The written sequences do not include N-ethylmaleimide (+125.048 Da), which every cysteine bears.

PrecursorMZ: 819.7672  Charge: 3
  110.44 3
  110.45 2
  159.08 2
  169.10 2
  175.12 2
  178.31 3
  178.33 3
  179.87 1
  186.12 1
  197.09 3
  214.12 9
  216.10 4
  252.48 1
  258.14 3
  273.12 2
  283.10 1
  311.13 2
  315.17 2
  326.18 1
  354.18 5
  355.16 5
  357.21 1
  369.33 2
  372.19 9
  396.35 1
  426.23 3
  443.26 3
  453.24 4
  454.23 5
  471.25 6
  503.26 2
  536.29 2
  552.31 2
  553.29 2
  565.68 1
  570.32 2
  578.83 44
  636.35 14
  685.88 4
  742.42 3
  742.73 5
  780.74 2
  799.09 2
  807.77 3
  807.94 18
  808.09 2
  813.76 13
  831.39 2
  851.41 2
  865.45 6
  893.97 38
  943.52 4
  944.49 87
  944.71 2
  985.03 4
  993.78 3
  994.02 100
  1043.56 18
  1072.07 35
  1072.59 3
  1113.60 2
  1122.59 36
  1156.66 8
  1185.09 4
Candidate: VNTGVVTGDMLVN[Deamidated]GRPLPVSFQR - 98%
Mods: deamidation on N13
Monoisotopic mass: 2456.2846 Da
Precursor error: -2.0 ppm
Backbone bonds with an ion: 13 of 22
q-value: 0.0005
Residues the ladder does not order: V1-N2, V12-N13, G14-P18, V19-Q22
Ions assigned: int(TG) 159.08; y1 175.12; a2 186.12; b2-NH3 197.09; b2 214.12; int(NT) 216.10; int(TGV) 258.14; int(NTG) 273.12; b3 315.17; b4-H2O 354.18; b4-NH3 355.16; int(TGVV) 357.21; b4 372.19; a5 443.26; b5-H2O 453.24; b5-NH3 454.23; b5 471.25; b6-H2O 552.31; b6-NH3 553.29; b6 570.32; y10^2+ 578.83; y5 636.35; y12^2+ 685.88; y13^2+ 742.42; y14^2+ 807.94; prec-H2O^3+ 813.76; y15^2+ 865.45; y16^2+ 893.97; y17^2+ 944.49; y18-H2O^2+ 985.03; y18^2+ 994.02; y19^2+ 1043.56; y20^2+ 1072.07; y21-H2O^2+ 1113.60; y21^2+ 1122.59; y10 1156.66

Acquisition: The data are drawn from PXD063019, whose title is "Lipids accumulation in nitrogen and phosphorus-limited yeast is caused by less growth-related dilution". The study's record names Yarrowia lipolytica and Rhodotorula toruloides. Recorded for this sample: strain: IFO0880; material: cells; method: label-free data-dependent acquisition, Orbitrap Fusion Lumos. The proteins underwent trypsin digestion. Fragmentation by HCD.